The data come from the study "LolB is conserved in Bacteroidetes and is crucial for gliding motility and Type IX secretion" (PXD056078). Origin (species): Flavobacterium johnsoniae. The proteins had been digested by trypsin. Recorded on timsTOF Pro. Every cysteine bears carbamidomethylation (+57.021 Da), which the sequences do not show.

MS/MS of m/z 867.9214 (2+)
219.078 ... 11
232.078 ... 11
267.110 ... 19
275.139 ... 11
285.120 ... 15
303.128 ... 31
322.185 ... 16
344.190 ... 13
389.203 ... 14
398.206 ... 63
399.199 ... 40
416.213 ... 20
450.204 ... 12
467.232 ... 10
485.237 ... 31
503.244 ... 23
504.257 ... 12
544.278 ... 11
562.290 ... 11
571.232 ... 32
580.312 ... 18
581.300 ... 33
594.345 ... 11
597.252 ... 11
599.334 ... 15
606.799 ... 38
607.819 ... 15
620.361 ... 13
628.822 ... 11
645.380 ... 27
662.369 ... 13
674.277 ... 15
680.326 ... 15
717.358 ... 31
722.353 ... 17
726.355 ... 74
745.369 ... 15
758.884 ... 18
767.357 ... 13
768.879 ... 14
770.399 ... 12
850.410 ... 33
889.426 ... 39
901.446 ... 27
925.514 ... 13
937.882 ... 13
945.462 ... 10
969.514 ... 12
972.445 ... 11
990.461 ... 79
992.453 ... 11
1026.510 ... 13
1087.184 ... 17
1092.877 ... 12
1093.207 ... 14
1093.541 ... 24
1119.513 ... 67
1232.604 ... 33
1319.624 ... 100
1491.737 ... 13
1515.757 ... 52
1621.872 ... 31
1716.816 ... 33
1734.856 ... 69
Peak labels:
y2 322.19
y5 726.36
y6 889.43
y7 990.46
y8 1119.51
y9 1232.60
y10 1319.62
b3 303.13
b4 416.21
b5 503.24
b7 745.37
y7-18 972.45
y12-18 1515.76
y12-17^2 758.88
b3-18 285.12
b4-18 398.21
b5-18 485.24
b9-17 992.45
a3 275.14
int(STIS) 389.20
Call: NSTISLETYFQEFR
Confidence: 99%
Modified residues: none
Elemental formula: C78H115N19O26
Theoretical neutral mass: 1733.8261 Da
Error: +1.3 ppm
Share of listed intensity explained: 46%
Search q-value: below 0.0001
Precursor neutral mass: 1733.828 Da